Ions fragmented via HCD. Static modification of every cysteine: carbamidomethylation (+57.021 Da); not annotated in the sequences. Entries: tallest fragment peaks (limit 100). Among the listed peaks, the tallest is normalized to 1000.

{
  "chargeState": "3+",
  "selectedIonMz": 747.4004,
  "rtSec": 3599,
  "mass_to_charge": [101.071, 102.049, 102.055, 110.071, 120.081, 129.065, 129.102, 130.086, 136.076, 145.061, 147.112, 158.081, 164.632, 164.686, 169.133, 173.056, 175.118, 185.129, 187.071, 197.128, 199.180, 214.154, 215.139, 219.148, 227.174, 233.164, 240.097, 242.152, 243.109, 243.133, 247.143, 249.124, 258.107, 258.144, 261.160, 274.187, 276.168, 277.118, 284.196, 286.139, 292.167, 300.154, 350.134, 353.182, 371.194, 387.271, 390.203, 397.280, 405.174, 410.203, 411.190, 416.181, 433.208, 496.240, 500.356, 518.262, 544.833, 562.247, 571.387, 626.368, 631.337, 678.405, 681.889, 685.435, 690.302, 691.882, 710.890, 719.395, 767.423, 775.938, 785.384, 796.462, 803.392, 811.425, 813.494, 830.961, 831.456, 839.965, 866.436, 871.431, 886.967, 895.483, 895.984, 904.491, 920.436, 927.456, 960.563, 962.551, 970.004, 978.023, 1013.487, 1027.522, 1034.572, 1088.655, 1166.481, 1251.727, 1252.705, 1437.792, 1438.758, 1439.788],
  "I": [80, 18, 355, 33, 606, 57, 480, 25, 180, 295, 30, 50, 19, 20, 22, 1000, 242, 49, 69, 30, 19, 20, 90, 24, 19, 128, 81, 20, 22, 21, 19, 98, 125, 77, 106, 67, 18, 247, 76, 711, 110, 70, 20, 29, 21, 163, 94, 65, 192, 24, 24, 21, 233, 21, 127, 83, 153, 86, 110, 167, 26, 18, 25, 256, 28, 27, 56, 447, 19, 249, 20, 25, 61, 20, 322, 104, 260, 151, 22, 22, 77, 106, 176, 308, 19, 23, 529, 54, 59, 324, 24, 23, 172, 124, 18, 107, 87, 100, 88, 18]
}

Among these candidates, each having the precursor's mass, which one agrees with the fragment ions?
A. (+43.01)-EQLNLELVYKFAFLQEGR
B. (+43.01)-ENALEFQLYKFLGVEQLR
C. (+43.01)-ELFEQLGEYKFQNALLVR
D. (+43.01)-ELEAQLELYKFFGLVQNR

Choose C, (+43.01)-ELFEQLGEYKFQNALLVR. Count the b and y ions that match: 4 for A, 4 for B, 26 for C and 5 for D.

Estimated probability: 99%
Labelled peaks: 101.071 -> imm Q; 102.055 -> imm E; 120.081 -> imm F; 136.076 -> imm Y; 145.061 -> a1; 173.056 -> b1; 175.118 -> y1; 185.129 -> int(AL); 187.071 -> int(GE); 199.180 -> int(LL-CO); 214.154 -> int(QL-CO); 227.174 -> int(LL); 233.164 -> int(LF-CO); 240.097 -> int(EQ-H2O); 242.152 -> int(QL); 243.109 -> int(QN); 249.124 -> int(FE-CO); 258.107 -> int(EQ); 258.144 -> a2; 261.160 -> int(LF); 274.187 -> y2; 276.168 -> int(KF); 277.118 -> int(FE); 286.139 -> b2; 292.167 -> int(YK); 300.154 -> int(LGE); 350.134 -> int(GEY); 353.182 -> int(EQL-H2O); 371.194 -> int(EQL); 387.271 -> y3; 390.203 -> int(LFE); 397.280 -> int(ALLV); 405.174 -> int(FEQ); 433.208 -> b3; 500.356 -> y4; 518.262 -> int(LFEQ); 544.833 -> y9++; 562.247 -> b4; 571.387 -> y5; 626.368 -> y10++; 685.435 -> y6; 690.302 -> b5; 710.890 -> y12-NH3++; 719.395 -> y12++; 767.423 -> y13-NH3++; 775.938 -> y13++; 785.384 -> b6-H2O; 796.462 -> y7-NH3; 803.392 -> b6; 813.494 -> y7; 830.961 -> y14-H2O++; 831.456 -> y14-NH3++; 839.965 -> y14++; 895.483 -> y15-H2O++; 895.984 -> y15-NH3++; 904.491 -> y15++; 927.456 -> b15++; 960.563 -> y8; 978.023 -> y16++; 1034.572 -> y17++; 1088.655 -> y9; 1251.727 -> y10; 1437.792 -> y12